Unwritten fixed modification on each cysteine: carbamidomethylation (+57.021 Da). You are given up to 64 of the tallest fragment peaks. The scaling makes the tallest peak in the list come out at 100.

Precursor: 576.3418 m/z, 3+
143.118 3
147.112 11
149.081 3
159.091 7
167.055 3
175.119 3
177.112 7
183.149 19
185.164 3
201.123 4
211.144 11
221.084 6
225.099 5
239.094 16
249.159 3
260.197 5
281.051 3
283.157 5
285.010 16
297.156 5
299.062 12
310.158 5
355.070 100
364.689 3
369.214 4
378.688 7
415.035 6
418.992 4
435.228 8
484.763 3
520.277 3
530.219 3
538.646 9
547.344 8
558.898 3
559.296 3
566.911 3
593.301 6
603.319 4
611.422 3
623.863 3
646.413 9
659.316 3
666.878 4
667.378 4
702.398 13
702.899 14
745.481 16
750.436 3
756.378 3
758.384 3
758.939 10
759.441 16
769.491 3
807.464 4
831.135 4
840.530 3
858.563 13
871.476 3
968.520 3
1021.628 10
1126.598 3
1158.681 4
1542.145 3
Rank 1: LPLASSHYLVVSSLIK 99%
Modified residues: none | Chemical formula: C81H135N19O22 | Theoretical neutral mass: 1726.0029 Da | Mass error: +0.4 ppm | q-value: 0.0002 | Protein: Protein purity of essence (poe, Q9VLT5) | Position in protein: 1049-1064 | Taxon: Drosophila melanogaster | Measured neutral mass: 1726.004 Da
Explained peaks:
| m/z | ion |
|---|---|
| 147.112 | y1 |
| 183.149 | a2 |
| 211.144 | b2 |
| 260.197 | y2 |
| 369.214 | int PLAS |
| 435.228 | b8++ |
| 538.646 | y15+++ |
| 547.344 | y5 |
| 593.301 | int PLASSH |
| 646.413 | y6 |
| 666.878 | y12++ |
| 667.378 | y12++ 13C |
| 702.398 | y13++ |
| 702.899 | y13++ 13C |
| 745.481 | y7 |
| 758.939 | y14++ |
| 759.441 | y14++ 13C |
| 807.464 | y15++ |
| 858.563 | y8 |
| 1021.628 | y9 |
| 1158.681 | y10 |

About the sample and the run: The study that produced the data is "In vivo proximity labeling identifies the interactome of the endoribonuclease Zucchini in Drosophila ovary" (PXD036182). This one is from Drosophila melanogaster. The sample: material: ovary; extract: streptavidin-enriched biotinylated peptides. Digestion of the proteins employed trypsin. Data were collected with HCD fragmentation on Orbitrap Eclipse.